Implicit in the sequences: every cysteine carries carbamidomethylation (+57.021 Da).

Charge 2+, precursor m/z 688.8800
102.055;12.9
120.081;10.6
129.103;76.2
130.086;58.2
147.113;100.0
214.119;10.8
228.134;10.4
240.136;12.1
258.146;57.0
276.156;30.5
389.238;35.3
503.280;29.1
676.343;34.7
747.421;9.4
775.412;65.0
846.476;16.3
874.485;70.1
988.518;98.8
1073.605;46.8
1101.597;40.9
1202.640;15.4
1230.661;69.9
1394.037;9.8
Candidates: {"RVEYQVVNLEK": "high"}
Calculated monoisotopic mass: 1375.7460 Da; Mass error: -0.4 ppm; Bonds covered: 6 of 10; Observed mass: 1375.745 Da; Termini: one end was not made by the enzyme
Annotation: imm(E) = 102.055 | y(1)-H2O = 129.103 | y(1)-NH3 = 130.086 | y(1) = 147.113 | internal VN = 214.119 | internal QV = 228.134 | y(2)-H2O = 258.146 | y(2) = 276.156 | y(3) = 389.238 | y(4) = 503.280 | b(5) = 676.343 | a(6) = 747.421 | b(6) = 775.412 | b(7) = 874.485 | b(8) = 988.518 | a(9) = 1073.605 | b(9) = 1101.597 | y(10)-H2O = 1202.640 | b(10) = 1230.661

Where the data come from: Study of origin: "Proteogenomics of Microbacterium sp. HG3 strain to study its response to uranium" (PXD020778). Biological source: Microbacterium sp. Recorded for this sample: strain: HG3. The proteins were cleaved with trypsin. Acquisition instrument: Q Exactive HF.